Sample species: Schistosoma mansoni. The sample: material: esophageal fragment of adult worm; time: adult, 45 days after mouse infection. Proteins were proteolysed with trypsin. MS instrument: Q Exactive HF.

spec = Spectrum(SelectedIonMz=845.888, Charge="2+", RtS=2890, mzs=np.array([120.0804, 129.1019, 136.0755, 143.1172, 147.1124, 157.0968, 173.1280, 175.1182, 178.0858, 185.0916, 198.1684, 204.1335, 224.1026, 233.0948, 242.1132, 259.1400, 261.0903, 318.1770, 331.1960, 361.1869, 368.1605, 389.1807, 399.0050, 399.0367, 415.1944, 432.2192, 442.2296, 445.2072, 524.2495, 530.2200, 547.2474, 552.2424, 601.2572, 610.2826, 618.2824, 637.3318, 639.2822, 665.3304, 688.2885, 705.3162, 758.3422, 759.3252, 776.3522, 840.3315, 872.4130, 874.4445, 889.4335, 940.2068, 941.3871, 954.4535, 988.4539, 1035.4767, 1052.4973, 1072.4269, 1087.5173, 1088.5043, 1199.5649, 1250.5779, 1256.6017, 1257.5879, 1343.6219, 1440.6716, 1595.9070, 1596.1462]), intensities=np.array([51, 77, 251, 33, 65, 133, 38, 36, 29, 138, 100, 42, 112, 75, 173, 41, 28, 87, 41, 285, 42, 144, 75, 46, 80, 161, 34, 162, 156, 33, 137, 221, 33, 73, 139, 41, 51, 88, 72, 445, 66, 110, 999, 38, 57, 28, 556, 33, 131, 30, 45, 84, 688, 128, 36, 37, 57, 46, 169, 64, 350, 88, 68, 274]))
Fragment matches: 120.0804 = imm F | 129.1019 = y1-H2O | 136.0755 = imm Y | 147.1124 = y1 | 157.0968 = internal-SP-CO | 185.0916 = internal-SP | 204.1335 = y2 | 224.1026 = internal-PSG-H2O | 233.0948 = b2-H2O | 242.1132 = internal-PSG | 318.1770 = y3 | 368.1605 = internal-GFY | 389.1807 = internal-PSGF | 415.1944 = y4-NH3 | 432.2192 = y4 | 530.2200 = y5-NH3 | 547.2474 = y5 | 552.2424 = internal-PSGFY | 601.2572 = y6-NH3 | 618.2824 = y6 | 639.2822 = b6 | 665.3304 = internal-PSGFYI | 688.2885 = y7-NH3 | 705.3162 = y7 | 758.3422 = y8-H2O | 759.3252 = y8-NH3 | 776.3522 = y8 | 872.4130 = y9-NH3 | 889.4335 = y9 | 1035.4767 = y10-NH3 | 1052.4973 = y10 | 1199.5649 = y11 | 1343.6219 = y13 | 1440.6716 = y14
Candidate: YSPSGFYIASADNNGK, secure
Intensity explained: 72%
Cleavages seen: 13 of 15
Residues whose order the peaks leave open: Y1-S2, S4-G5